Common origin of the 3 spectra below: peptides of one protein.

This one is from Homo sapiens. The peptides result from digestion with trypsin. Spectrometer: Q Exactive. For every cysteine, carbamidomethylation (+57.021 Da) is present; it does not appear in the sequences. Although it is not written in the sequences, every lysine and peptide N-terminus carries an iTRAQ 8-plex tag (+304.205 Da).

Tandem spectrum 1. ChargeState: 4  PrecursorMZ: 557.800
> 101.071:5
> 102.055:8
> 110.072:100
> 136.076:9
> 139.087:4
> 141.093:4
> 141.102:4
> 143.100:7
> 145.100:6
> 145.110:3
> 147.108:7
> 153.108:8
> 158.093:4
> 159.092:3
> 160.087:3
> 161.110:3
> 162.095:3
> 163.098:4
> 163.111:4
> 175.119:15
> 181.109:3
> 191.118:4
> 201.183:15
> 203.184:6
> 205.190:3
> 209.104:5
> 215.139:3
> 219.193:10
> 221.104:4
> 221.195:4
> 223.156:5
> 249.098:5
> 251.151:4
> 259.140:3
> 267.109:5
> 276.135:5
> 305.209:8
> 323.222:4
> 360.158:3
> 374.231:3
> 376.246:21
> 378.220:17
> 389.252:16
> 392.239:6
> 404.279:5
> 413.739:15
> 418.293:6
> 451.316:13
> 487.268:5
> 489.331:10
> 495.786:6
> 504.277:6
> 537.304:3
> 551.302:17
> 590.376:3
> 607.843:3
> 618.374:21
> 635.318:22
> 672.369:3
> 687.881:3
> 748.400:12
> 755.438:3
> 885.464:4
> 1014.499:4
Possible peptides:
  ALEHAFQLEHIMDLTR	0.99
Annotation: 110.072: Imm-H, 635.318: y5, 376.246: b1, 618.374: b3, 378.220: b4++, 551.302: b7++, 389.252: y3, 175.119: y1, 413.739: b5++, 748.400: y6, 489.331: b2, 102.055: Imm-E, 305.209: cleaved tag, 504.277: y4, 276.135: int. FQ, 487.268: b6++, 249.098: int. EH-H2O, 101.071: Imm-Q, 209.104: int. HA, 223.156: int. HI-CO, 267.109: int. EH, 885.464: y7, 251.151: int. HI, 1014.499: y8, 158.093: y1-NH3, 607.843: b8++, 755.438: b4, 360.158: int. IMD, 215.139: int. LT, 259.140: y2-NH3, 181.109: int. HA-CO, 590.376: a3, 672.369: b9++

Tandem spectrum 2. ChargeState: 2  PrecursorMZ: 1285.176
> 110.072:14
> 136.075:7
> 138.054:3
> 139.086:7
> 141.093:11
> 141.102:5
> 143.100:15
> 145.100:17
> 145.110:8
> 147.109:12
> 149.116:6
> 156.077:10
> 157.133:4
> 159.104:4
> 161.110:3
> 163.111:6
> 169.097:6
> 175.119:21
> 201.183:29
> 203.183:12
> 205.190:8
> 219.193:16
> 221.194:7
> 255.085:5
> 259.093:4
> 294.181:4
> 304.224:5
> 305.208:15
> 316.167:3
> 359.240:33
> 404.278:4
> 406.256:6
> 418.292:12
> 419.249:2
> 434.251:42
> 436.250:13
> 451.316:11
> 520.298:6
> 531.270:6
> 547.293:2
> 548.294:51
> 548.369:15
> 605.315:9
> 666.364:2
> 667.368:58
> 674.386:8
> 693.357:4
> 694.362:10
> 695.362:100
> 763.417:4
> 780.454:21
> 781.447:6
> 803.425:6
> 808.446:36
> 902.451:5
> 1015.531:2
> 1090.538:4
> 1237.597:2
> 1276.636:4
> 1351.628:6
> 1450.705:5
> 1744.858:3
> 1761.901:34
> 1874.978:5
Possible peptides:
  ENFIPTIVNFSAEEISDAIR	0.99
Annotation: 695.362: b3, 667.368: a3, 548.294: b2, 434.251: b1, 808.446: b4, 1761.901: y16, 359.240: y3, 175.119: y1, 780.454: a4, 674.386: y6, 803.425: y7, 406.256: a1, 520.298: a2, 1351.628: y12, 531.270: b2-NH3, 1450.705: y13, 1874.978: y17, 259.093: int. EE, 1090.538: y10, 1744.858: y16-NH3, 1237.597: y11

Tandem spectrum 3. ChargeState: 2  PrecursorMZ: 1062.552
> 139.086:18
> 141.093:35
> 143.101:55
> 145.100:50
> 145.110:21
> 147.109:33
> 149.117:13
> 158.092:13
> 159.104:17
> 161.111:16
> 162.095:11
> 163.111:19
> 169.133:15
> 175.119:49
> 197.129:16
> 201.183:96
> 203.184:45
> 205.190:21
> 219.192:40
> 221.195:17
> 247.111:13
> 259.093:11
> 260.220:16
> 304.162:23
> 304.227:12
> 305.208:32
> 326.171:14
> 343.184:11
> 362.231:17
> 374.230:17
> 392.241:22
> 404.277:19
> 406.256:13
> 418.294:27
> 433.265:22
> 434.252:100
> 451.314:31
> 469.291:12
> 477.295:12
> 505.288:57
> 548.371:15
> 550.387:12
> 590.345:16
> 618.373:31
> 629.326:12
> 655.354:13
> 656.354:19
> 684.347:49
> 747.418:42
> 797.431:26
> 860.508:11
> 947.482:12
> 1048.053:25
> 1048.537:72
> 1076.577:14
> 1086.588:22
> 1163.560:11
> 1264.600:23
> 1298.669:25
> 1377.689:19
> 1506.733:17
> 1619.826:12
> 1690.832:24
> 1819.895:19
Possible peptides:
  EALELTDTGLLSGSEER	0.99
Annotation: 434.252: b1, 1048.537: y10, 505.288: b2, 175.119: y1, 747.418: b4, 618.373: b3, 1690.832: y16, 1264.600: y12, 304.162: y2, 1377.689: y13, 1506.733: y14, 1076.577: b7, 406.256: a1, 158.092: y1-NH3, 947.482: y9, 1619.826: y15, 477.295: a2, 1163.560: y11, 860.508: b5

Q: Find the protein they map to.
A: Cytoplasmic dynein 1 heavy chain 1 (DYNC1H1, Q14204).